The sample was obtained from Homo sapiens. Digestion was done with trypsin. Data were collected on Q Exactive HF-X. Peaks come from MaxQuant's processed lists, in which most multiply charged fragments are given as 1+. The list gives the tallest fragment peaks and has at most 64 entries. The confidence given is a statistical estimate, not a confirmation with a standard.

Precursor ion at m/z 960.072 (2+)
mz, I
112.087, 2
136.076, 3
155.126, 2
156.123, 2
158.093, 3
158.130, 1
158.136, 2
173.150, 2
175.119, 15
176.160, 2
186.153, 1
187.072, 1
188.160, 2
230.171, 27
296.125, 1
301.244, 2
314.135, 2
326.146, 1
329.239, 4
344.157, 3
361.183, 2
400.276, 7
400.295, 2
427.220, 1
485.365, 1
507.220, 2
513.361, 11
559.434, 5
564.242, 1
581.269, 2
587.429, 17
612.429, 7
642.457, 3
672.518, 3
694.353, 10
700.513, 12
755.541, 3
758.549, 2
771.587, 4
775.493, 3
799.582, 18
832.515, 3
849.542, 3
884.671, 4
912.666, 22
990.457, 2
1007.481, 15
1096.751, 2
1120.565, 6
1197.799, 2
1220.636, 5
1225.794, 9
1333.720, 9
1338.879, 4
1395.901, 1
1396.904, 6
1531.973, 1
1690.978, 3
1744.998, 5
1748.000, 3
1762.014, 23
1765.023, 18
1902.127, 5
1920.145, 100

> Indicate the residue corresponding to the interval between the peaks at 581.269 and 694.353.
The two peaks differ by 113.084; this matches leucine or isoleucine (L/I), residue mass 113.084.

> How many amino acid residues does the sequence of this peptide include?
Residues: 13.

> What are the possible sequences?
(tmt)-K(tmt)LVIPSELGYGER (very strong)

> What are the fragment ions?
* 230.17 = whole tag
* 912.67 = b4
* 799.58 = b3
* 587.43 = b1
* 1007.48 = y9
* 175.12 = y1
* 700.51 = b2
* 694.35 = y6
* 1225.79 = b7
* 1120.57 = y10
* 559.43 = a1
* 771.59 = a3
* 884.67 = a4
* 1338.88 = b8
* 672.52 = a2
* 344.16 = y3-NH3
* 136.08 = Imm-Y
* 158.09 = y1-NH3
* 581.27 = y5
* 990.46 = y9-NH3
* 314.14 = int PSE
* 1096.75 = b6
* 112.09 = Imm-R-NH3
* 1197.80 = a7
* 361.18 = y3
* 507.22 = y4-NH3
* 564.24 = y5-NH3
* 1395.90 = b9
* 427.22 = int IPSE
* 296.13 = int PSE-H2O

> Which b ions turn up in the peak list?
b1, b2, b3, b4, b6, b7, b8 and b9.

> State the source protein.
Peptidyl-prolyl cis-trans isomerase FKBP2 (FKBP2, P26885), residues 103 to 115.

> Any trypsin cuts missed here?
Yes, 1: after K1.

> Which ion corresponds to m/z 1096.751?
m/z 1096.751 = b6; the first 6 residues (KLVIPS), charge 1+.